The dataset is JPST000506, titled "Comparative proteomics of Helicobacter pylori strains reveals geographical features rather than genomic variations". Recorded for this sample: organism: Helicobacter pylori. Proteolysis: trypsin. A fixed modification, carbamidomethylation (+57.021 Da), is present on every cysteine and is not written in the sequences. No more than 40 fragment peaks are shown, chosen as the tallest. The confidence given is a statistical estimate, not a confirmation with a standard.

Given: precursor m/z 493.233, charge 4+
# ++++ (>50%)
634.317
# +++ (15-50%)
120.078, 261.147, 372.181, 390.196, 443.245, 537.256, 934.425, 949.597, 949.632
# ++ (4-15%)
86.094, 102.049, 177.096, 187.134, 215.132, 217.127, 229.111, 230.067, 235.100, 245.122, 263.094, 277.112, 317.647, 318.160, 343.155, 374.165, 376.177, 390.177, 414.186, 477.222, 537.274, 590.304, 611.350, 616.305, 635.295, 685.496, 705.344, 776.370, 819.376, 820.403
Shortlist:
1. LTIDFEGFIDNAPFEGGK (very likely)
Calculated mass: 1968.9469 Da; Matched intensity: 43%; Backbone bonds with an ion: 8 of 17; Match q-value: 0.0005; Protein: Trigger factor (tig, P56420); Order taken from the database: L1-D4, E6-G7, F8-I9, D10-N11, E15-K18
Ions assigned: 390.196 (y4) | 537.274 (y5 +F) | 634.317 (y6 +P) | 705.344 (y7 +A) | 934.425 (y9 +DN) | 443.245 (b4) | 590.304 (b5 +F) | 776.370 (b7 +EG) | 372.181 (y4-H2O) | 616.305 (y6-H2O) | 86.094 (imm. L/I) | 120.078 (imm. F)